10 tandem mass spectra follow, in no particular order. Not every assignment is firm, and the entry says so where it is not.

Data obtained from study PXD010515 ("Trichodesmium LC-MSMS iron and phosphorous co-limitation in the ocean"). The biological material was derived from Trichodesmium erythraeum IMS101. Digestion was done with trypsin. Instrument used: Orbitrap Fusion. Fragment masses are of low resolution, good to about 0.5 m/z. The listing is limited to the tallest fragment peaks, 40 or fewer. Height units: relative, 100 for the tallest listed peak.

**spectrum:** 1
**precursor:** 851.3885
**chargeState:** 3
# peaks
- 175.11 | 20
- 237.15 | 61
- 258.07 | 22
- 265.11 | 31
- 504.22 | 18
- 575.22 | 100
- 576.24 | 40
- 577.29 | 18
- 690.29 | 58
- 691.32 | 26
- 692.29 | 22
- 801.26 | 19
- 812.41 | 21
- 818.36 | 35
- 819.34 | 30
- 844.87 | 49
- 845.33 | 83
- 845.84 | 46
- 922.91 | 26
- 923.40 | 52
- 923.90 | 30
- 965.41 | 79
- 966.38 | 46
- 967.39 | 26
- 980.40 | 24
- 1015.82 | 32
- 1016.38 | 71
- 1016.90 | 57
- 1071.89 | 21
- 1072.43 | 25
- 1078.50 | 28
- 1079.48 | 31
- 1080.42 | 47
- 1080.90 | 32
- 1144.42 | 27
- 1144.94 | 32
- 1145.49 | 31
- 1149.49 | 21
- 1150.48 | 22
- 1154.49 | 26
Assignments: no assignments
Rank 1: not identified

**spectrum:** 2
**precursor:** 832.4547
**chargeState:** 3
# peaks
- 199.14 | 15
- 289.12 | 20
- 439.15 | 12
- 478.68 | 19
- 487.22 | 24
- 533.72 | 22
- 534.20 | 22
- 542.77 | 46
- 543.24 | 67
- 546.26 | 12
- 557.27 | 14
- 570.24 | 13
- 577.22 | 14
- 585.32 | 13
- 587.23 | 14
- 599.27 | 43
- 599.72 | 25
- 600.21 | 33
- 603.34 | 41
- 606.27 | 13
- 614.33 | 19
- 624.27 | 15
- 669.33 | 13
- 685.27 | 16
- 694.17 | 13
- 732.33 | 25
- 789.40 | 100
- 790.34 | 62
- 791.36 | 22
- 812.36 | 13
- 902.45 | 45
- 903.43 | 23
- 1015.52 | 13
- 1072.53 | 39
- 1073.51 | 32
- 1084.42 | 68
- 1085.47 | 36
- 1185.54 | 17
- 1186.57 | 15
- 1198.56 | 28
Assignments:
789.40,y9
1084.42,b10
543.24,b10++
790.34,y9 13C
902.45,y10
599.27,b11++
603.34,y7
1072.53,y12
1085.47,b10 13C
1073.51,y12 13C
732.33,y8
903.43,y10 13C
289.12,y3
478.68,b9++
1185.54,y13
1186.57,y13 13C
585.32,y7-H2O
1015.52,y11
669.33,b6
570.24,b5
546.26,y6
Rank 1: LGHN(deam)FVGTEQILLGLIGEGTGVAAK
Conf.: strong
Alternative assignments: nothing close
Calculated monoisotopic mass: 2494.3431 Da; Organism: Trichodesmium erythraeum; Order not fixed by the main ion series: L1-F5, G7-E9, T20-V22, A23-K25

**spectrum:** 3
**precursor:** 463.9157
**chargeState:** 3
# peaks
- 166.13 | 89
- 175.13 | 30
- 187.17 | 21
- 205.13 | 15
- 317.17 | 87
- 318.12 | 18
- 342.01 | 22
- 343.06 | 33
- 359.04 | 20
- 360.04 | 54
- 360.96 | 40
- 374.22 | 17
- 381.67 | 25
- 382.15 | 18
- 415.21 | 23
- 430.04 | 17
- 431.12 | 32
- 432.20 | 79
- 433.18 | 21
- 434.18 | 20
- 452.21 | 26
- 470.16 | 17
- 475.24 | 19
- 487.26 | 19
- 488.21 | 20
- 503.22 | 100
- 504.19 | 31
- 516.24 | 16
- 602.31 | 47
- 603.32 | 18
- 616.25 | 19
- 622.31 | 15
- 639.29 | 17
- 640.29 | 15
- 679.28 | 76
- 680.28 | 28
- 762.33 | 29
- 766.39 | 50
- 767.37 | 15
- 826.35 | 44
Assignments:
432.20,y7++
602.31,y5 or y10++
452.21,b8++
415.21,b4
187.17,b2
488.21,y8++
487.26,y4
374.22,y3
622.31,b11++
Rank 1: ADLDIM(ox)LDLNLK
Conf.: moderate
Alternative assignments: nothing close

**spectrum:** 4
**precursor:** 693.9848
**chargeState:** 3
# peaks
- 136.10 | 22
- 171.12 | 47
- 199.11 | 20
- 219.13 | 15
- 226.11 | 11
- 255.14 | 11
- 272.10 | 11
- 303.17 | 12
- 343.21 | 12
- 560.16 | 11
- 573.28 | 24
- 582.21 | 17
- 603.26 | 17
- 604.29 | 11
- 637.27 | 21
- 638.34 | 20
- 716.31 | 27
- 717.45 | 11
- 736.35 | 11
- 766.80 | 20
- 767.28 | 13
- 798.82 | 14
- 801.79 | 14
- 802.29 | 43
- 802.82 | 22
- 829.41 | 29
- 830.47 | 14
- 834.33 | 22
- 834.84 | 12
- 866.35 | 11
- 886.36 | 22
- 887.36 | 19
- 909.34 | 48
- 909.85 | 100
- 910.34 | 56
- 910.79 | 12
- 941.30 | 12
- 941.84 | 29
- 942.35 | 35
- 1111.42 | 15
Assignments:
171.12,a2
941.84,y17++
136.10,immonium Y
834.33,y15++
637.27,y5
199.11,b2
798.82,y14++
343.21,y3
255.14,y2-NH3
272.10,y2
736.35,y6
Rank 1: VVSQATGDGTYNEVFM(ox)APR + a sodium ion in place of a proton (+21.982 Da) (site open)
Conf.: weak
Alternative assignments: nothing close

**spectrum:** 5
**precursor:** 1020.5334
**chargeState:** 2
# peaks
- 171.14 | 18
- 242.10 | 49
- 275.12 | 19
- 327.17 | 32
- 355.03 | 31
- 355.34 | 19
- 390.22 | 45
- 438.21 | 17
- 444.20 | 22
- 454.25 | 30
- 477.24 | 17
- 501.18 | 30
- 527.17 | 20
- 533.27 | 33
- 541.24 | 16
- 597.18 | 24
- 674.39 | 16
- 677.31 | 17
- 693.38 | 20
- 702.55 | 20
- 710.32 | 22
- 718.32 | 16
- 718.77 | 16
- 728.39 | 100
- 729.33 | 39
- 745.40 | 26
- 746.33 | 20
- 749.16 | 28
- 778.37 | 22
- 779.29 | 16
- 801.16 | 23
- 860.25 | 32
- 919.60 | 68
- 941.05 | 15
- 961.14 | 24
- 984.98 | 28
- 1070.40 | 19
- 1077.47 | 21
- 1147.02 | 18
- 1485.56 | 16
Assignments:
728.39,y7
242.10,b3
390.22,y4
729.33,y7 13C
327.17,a4
355.03,b4
454.25,b5
501.18,y5-NH3
984.98,y19++
710.32,y7-H2O
1070.40,y10
275.12,y3
171.14,b2
1485.56,y14
Rank 1: AVALVTSDVNINDPIQN(deam)GAK
Conf.: very strong
Alternative assignments: nothing close
Calculated monoisotopic mass: 2039.0535 Da; Organism: Trichodesmium erythraeum; Order not fixed by the main ion series: S7-N10, I11-D13, P14-Q16, G18-K20

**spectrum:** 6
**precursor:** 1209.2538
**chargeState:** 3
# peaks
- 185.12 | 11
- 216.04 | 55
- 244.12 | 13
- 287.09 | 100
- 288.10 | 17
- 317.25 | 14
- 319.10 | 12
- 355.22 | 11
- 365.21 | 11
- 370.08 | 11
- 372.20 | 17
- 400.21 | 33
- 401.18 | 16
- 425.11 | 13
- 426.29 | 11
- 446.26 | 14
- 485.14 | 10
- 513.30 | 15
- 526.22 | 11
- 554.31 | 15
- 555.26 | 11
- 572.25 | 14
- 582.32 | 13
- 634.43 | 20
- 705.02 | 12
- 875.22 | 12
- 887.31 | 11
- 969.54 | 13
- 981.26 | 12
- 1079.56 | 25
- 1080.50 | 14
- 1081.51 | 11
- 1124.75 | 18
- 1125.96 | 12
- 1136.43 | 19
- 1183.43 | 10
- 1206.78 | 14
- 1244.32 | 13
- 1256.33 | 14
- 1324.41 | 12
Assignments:
287.09,b3
216.04,b2
400.21,b4
1079.56,y10
634.43,y6
1136.43,y11
372.20,a4
513.30,b5
317.25,y3
446.26,y4
1080.50,y10 13C
Rank 1: SQALIDGAATAVYNKFPYTTTM(ox)QGPNYASTEIGK selected as M+1
Conf.: weak
Alternative assignments: SQALIDGAATAVYN(deam)KFPYTTTM(ox)QGPNYASTEIGK (very weak); SQALIDGAATAVYNKFPYTTTM(ox)Q(deam)GPNYASTEIGK (very weak)

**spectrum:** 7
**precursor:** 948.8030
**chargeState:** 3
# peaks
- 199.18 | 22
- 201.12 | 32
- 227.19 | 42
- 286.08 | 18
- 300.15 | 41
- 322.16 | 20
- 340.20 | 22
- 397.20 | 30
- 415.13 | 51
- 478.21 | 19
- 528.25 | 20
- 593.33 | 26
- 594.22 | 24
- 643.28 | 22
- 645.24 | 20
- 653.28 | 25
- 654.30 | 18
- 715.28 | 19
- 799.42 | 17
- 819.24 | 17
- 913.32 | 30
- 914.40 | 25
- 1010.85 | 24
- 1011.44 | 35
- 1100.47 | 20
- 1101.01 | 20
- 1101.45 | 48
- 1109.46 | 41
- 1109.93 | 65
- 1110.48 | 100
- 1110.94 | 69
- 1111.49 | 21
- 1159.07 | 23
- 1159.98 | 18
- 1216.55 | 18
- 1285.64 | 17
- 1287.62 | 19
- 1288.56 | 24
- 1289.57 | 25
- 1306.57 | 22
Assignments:
1109.93,y20++
415.13,b4
201.12,a2
397.20,b4-H2O
593.33,y4
653.28,y11++
1010.85,y18++
1288.56,y11-NH3
1159.07,y21++
322.16,y2
528.25,b5
1101.01,y20-NH3++ or y20-H2O++
478.21,y3
1287.62,y11-H2O
286.08,b3
Rank 1: DLGELVPTPTNETGN(deam)NVGLLTDDRFR
Conf.: weak
Alternative assignments: DLGELVPTPTN(deam)ETGNNVGLLTDDRFR (very weak); DLGELVPTPTNETGNN(deam)VGLLTDDRFR (very weak)
Too few site-determining ions to place the modification firmly.
Organism: Trichodesmium erythraeum

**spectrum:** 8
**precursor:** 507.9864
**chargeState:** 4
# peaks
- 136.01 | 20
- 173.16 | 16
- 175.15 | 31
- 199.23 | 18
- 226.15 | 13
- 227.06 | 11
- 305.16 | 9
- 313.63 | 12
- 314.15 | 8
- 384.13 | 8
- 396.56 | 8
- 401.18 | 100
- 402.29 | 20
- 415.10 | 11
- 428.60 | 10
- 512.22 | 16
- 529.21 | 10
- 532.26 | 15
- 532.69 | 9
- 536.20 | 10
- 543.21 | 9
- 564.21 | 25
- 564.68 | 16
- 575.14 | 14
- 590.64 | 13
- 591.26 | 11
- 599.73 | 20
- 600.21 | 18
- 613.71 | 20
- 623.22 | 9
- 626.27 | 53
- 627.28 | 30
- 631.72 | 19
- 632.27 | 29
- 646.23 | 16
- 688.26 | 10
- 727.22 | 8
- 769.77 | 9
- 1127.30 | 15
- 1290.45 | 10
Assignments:
401.18,y3
626.27,y5
175.15,y1
564.21,b10++
136.01,immonium Y
402.29,y3 13C
199.23,a2
646.23,b11++
512.22,y4-NH3
1127.30,b10
313.63,y5++
529.21,y4
536.20,b9++
1290.45,b11
314.15,b3
727.22,b6
384.13,y3-NH3
Rank 1: ILSLM(ox)DEVDGYIPQPER plus a calcium ion in place of two protons (+37.947 Da), site not determined
Conf.: strong
Alternative assignments: nothing close
Organism: Trichodesmium erythraeum

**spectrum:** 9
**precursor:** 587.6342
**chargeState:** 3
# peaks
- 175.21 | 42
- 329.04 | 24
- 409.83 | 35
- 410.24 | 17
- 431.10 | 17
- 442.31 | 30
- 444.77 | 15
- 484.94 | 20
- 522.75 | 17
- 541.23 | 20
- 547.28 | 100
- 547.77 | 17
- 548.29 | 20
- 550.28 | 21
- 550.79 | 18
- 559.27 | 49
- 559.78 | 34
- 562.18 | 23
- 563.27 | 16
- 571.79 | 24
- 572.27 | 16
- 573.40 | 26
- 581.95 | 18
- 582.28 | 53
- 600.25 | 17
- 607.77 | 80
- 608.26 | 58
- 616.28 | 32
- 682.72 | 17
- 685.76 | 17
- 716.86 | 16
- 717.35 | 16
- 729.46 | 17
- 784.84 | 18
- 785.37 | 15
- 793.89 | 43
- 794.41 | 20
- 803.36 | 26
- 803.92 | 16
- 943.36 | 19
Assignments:
547.28,y5
607.77,b11++
793.89,b15++
175.21,y1
409.83,y7++
442.31,b4
803.36,y15++
329.04,b3
550.28,b10++
541.23,b5
943.36,b9
784.84,b15-H2O++
581.95,prec-H2O+++
729.46,b7
685.76,b13++
716.86,y13++
Rank 1: RGDIVSTVDRN(deam)GVTDR
Conf.: very strong
Alternative assignments: nothing close
Calculated monoisotopic mass: 1759.8813 Da; Organism: Trichodesmium erythraeum; Order not fixed by the main ion series: G2-D3, S6-T7, V8-D9, G12-V13, T14-D15

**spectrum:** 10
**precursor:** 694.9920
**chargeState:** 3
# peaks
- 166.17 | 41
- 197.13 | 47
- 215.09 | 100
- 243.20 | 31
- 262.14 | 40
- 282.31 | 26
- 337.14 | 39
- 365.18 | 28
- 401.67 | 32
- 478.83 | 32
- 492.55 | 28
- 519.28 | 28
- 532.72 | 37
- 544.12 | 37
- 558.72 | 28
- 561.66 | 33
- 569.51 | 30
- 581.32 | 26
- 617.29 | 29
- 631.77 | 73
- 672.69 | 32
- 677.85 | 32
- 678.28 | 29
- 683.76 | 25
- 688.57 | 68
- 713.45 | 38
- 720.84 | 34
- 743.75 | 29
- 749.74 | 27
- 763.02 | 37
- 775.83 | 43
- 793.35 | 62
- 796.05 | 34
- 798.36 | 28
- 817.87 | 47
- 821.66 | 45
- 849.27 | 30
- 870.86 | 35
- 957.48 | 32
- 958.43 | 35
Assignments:
215.09,a2
793.35,y14++
262.14,y2
870.86,y16++
561.66,y15+++
243.20,b2
849.27,y7
749.74,y13++
Rank 1: ELTGPSGQYEGDKQAM(ox)IN(deam)K
Conf.: weak
Alternative assignments: nothing close